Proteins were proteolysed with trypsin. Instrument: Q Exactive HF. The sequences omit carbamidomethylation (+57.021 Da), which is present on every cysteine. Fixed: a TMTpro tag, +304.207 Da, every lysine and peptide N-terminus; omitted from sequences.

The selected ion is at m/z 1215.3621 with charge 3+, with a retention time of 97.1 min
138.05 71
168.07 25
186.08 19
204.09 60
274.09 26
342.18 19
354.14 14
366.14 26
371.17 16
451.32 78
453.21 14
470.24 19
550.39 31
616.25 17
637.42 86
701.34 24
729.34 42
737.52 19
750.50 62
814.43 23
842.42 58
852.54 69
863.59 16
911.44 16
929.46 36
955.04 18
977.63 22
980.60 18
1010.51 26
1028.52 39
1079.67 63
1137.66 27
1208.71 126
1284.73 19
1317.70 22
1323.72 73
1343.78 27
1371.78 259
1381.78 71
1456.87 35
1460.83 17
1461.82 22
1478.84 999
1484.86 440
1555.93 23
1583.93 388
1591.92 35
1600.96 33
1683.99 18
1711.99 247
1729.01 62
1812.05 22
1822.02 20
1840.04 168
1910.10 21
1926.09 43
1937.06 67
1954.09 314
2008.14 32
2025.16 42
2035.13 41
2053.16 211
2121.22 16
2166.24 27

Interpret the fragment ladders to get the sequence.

The precursor sits at m/z 1215.3621 with charge 3+, so the neutral mass is 3643.064 Da.

Take water plus a proton (19.018) as the start and read the y series from the C-terminus:
y1 451.32: +432.30 = K(+304.21)
y2 550.39: +99.07 = V
y3 637.42: +87.03 = S
y4 750.50: +113.08 = L/I
y5 863.59: +113.09 = L/I
y6 977.63: +114.04 = N
y7 1137.66: +160.03 = C(+57.02)
y8 1284.73: +147.07 = F
y9 1381.78: +97.05 = P
y10 1478.84: +97.06 = P
y11 1591.92: +113.08 = L/I
From the end of the y ladder to the whole peptide (MH+): 2052.15 = a gap (residues unknown)

b ladder, starting at 1.007 for a proton, read from the N-terminus:
b1 737.52: +736.51 = K(+304.21) with the terminal +304.21
b2 852.54: +115.02 = D
b3 980.60: +128.06 = Q
b4 1079.67: +99.07 = V
b5 1208.71: +129.04 = E
b6 1371.78: +163.07 = Y
b7 1484.86: +113.08 = L/I
b8 1583.93: +99.07 = V
b9 1711.99: +128.06 = Q
b10 1840.04: +128.05 = Q
b11 1954.09: +114.05 = N
b12 2053.16: +99.07 = V
b13 2166.24: +113.08 = L/I

Peptide matched to the spectrum: KDQVEYLVQQNVIPPFCNLLSVK, computed mass 3643.063 Da. These steps cannot tell L from I.

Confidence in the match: 0.99
Annotated peaks: 342.18 [int. QNV] | 371.17 [int. QQN] | 451.32 [y1] | 470.24 [int. VQQN] | 550.39 [y2] | 616.25 [int. PPFCN] | 637.42 [y3] | 729.34 [int. PPFCNL] | 737.52 [b1] | 750.50 [y4] | 852.54 [b2] | 863.59 [y5] | 977.63 [y6] | 980.60 [b3] | 1079.67 [b4] | 1137.66 [y7] | 1208.71 [b5] | 1284.73 [y8] | 1343.78 [a6] | 1371.78 [b6] | 1381.78 [y9] | 1456.87 [a7] | 1460.83 [y10-H2O] | 1461.82 [y10-NH3] | 1478.84 [y10] | 1484.86 [b7] | 1555.93 [a8] | 1583.93 [b8] | 1591.92 [y11] | 1683.99 [a9] | 1711.99 [b9] | 1812.05 [a10] | 1822.02 [b10-H2O] | 1840.04 [b10] | 1926.09 [a11] | 1937.06 [b11-NH3] | 1954.09 [b11] | 2025.16 [a12] | 2035.13 [b12-H2O] | 2053.16 [b12] | 2166.24 [b13]